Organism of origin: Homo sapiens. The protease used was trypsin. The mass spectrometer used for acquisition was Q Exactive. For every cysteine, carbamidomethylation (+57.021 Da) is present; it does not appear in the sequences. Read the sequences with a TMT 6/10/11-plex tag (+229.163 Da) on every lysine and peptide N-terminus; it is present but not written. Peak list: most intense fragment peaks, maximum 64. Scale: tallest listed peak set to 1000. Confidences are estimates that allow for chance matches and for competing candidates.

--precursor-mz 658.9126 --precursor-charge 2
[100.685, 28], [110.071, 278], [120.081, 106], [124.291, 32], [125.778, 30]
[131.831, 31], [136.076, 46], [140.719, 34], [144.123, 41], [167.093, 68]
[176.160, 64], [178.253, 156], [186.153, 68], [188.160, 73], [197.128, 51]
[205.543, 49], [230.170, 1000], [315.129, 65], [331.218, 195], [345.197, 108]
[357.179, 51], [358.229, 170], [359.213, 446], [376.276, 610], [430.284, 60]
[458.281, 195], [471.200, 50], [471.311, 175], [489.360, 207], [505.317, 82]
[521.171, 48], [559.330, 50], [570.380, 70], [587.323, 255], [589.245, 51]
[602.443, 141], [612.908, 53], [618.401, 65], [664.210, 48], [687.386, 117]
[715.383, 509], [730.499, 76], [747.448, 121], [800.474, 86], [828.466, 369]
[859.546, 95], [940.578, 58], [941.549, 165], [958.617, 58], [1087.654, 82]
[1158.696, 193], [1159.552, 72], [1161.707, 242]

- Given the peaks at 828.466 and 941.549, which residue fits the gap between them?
  The distance between the peaks is 113.083, which fits the residue mass of leucine or isoleucine (L/I), 113.084.

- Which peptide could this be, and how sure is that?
  EVEQLIK
Probability: 99%
Next best: n/a

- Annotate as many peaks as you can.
  376.28 is y1 | 489.36 is y2 | 602.44 is y3 | 730.50 is y4 | 859.55 is y5 | 958.62 is y6 | 359.21 is b1 | 458.28 is b2 | 587.32 is b3 | 715.38 is b4 | 828.47 is b5 | 941.55 is b6 | 331.22 is a1 | 559.33 is a3 | 687.39 is a4 | 800.47 is a5 | 357.18 is int. VEQ | 230.17 is intact tag

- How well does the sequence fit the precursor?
  The error is -0.8 ppm, given a calculated m/z of 658.9131.

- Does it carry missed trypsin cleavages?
  None.

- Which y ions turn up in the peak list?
  y1, y2, y3, y4, y5 and y6.